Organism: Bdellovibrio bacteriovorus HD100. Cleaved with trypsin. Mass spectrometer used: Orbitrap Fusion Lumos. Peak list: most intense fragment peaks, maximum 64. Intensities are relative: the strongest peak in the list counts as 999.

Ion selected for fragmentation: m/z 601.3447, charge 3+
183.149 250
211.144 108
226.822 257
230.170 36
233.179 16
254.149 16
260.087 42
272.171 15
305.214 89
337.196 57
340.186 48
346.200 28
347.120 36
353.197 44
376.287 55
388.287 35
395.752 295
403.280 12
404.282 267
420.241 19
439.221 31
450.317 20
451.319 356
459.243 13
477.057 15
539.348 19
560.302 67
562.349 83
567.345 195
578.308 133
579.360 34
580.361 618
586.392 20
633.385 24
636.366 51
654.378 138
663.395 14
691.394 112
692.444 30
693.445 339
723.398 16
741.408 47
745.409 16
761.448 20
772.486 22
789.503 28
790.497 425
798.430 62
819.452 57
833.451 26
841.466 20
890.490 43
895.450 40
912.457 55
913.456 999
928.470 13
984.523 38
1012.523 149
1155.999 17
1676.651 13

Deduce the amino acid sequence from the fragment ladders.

The neutral mass is 1801.012 Da for the 3+ precursor at m/z 601.3447.

Take water plus a proton (19.018) as the start and read the y series from the C-terminus:
y1 451.319: +432.301 = K(+304.21)
y2 580.361: +129.042 = E
y3 693.445: +113.084 = L/I
y4 790.497: +97.052 = P
Delta mass, final y ion to intact peptide (MH+): 1011.52 = residues not identified by this step

Reading the b ions from the N-terminus, with a proton (1.007) as the start:
b1 404.282: +403.275 = V with the terminal +304.21
b2 567.345: +163.063 = Y
b3 654.378: +87.033 = S
b4 741.408: +87.030 = S
b5 798.430: +57.022 = G
b6 913.456: +115.026 = D
b7 1012.523: +99.067 = V

The match is the peptide [TMTpro]-VYSSGDVPLEK[TMTpro]. Its calculated mass is 1801.012 Da. Note that the steps do not separate L from I.

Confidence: 99%
Assigned peaks:
ion	m/z
b6+	913.456
y2+	580.361
y4+	790.497
y1+	451.319
y3+	693.445
y4++	395.752
b1+	404.282
internal PL-CO	183.149
b2+	567.345
b7+	1012.523
b3+	654.378
internal PL	211.144
intact tag	305.214
y2-H2O+	562.349
b5+	798.430
a1+	376.287
b3-H2O+	636.366
internal PLE	340.186
b4+	741.408
internal SGD	260.087
b6-H2O+	895.450
a7+	984.523
internal SSGD	347.120
y4-H2O+	772.486
a2+	539.348
b4-H2O+	723.398